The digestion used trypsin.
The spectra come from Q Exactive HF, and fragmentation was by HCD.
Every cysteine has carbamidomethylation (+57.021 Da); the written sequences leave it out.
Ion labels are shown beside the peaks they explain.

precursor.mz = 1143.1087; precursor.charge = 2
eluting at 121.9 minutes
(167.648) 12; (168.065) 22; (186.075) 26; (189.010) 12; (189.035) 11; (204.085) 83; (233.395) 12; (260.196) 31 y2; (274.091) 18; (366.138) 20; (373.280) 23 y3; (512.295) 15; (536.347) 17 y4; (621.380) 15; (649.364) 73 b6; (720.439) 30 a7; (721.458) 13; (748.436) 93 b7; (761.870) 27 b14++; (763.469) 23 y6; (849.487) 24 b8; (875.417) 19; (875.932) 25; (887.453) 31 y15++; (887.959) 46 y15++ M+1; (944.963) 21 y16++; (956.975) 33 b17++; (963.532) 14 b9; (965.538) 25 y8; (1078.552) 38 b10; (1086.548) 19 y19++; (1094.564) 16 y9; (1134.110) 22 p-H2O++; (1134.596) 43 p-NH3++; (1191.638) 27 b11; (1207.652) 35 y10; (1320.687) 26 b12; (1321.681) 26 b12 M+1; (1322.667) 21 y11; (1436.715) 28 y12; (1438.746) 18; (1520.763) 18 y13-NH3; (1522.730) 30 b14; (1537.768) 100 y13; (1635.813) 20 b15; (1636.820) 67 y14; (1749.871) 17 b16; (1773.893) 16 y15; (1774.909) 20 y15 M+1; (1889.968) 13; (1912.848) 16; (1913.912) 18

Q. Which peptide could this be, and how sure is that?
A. IGLLDHVTNDIESDINYLLK - confident

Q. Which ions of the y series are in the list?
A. y2, y3, y4, y6, y8, y9, y10, y11, y12, y13, y14, y15, y16 and y19.

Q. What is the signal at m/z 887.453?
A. You are looking at y15++ at m/z 887.453, which corresponds to the last 15 residues (HVTNDIESDINYLLK), charge 2+.